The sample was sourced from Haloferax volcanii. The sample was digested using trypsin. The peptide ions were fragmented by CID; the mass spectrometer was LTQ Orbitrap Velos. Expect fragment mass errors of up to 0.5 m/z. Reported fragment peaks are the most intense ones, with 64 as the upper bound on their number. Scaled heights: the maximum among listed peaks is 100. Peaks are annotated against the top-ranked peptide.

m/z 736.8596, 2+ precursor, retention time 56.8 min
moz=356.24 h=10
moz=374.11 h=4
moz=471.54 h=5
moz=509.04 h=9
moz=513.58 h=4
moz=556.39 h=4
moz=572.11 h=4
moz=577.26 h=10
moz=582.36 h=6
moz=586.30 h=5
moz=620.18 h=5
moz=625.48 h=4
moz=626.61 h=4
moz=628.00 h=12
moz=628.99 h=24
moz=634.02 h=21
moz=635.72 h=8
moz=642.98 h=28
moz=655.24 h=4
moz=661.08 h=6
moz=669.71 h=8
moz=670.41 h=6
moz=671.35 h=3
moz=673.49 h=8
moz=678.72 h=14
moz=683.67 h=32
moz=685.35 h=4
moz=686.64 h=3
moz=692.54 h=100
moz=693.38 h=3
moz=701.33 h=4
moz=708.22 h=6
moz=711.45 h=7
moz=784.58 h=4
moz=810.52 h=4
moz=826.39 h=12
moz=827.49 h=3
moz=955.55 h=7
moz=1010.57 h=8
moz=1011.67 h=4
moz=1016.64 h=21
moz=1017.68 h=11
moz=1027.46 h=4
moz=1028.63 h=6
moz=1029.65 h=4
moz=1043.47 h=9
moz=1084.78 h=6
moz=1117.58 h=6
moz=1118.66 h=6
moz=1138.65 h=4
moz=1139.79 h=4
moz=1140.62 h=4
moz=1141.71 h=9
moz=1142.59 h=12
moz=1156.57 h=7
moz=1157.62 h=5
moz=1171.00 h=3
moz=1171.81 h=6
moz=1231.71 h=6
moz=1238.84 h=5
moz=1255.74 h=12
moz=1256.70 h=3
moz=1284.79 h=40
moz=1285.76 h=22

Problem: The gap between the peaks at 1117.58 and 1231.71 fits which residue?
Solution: For a gap of 114.13, the match is asparagine (N), with residue mass 114.04.

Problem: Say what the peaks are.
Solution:
m/z 356.24: b3
m/z 582.36: b5
m/z 642.98: b11(2+)
m/z 683.67: b12-H2O(2+)
m/z 692.54: b12(2+)
m/z 711.45: b6
m/z 826.39: b7
m/z 827.49: b7 13C
m/z 955.55: b8
m/z 1117.58: y10
m/z 1231.71: y11
m/z 1284.79: b11
m/z 1285.76: b11 13C

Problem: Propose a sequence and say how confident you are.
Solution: LKNPEEDEESLVA (almost certain)

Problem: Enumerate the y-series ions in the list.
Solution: y10 and y11.

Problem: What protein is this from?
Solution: PRC-barrel domain-containing protein (FQA18_03275, A0A558GE15), residues 85 to 97.

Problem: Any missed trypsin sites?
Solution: 1, on the C-terminal side of K2.

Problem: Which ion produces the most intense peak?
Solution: The peak at m/z 692.54 is assigned to b12(2+), which represents the first 12 residues (LKNPEEDEESLV), charge 2+.